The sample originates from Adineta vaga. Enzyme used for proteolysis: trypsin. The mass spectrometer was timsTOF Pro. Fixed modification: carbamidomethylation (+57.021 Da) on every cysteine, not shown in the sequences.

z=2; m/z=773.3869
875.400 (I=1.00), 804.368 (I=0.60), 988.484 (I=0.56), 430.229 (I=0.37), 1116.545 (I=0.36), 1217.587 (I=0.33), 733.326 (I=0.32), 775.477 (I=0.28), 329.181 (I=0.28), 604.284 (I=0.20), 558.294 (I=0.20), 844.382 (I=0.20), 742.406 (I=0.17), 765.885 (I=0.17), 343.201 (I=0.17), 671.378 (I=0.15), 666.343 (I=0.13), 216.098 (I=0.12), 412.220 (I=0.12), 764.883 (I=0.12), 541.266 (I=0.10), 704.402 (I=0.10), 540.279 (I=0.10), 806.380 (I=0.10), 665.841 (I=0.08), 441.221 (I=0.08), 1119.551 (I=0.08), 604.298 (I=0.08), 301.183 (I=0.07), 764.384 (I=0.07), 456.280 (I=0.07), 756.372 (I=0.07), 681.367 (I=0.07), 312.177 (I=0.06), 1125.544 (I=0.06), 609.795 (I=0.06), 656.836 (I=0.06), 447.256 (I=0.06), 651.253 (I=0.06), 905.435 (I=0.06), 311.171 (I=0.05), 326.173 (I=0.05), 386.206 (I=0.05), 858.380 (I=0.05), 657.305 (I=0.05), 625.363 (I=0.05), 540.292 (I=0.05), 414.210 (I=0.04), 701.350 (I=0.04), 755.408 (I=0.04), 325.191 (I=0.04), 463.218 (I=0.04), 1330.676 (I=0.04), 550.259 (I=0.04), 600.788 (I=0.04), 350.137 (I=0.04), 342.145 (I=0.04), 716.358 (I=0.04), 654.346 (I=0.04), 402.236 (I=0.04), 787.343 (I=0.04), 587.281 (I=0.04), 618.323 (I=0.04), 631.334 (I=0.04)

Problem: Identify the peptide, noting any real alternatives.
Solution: SQITQIAAEYEHR
Confidence in the match: 99%
Also possible: -

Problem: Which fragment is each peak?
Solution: 312.18 y2; 441.22 y3; 604.28 y4; 733.33 y5; 804.37 y6; 875.40 y7; 988.48 y8; 1116.55 y9; 1217.59 y10; 1330.68 y11; 665.84 y11²⁺; 216.10 b2; 329.18 b3; 430.23 b4; 671.38 b6; 742.41 b7; 787.34 y6-NH3; 858.38 y7-NH3; 550.26 y9-NH3²⁺; 600.79 y10-NH3²⁺; 656.84 y11-H2O²⁺; 311.17 b3-H2O; 412.22 b4-H2O; 540.28 b5-H2O; 541.27 b5-NH3; 654.35 b6-NH3; 301.18 a3; 402.24 a4; 764.38 p-H2O²⁺; 456.28 int. ITQI; 666.34 y11²⁺+i; 764.88 p-H2O²⁺+i

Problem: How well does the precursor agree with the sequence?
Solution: We calculate m/z 773.3864, so the error is +0.6 ppm.

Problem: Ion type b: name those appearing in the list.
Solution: b2, b3, b4, b6 and b7.

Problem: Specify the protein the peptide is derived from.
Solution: Replication factor C subunit 3 (EDS130_LOCUS23654, A0A815Z245, Adineta ricciae), residues 309 to 321 (shared; other genes: 6).

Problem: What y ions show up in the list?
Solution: y2, y3, y4, y5, y6, y7, y8, y9, y10 and y11.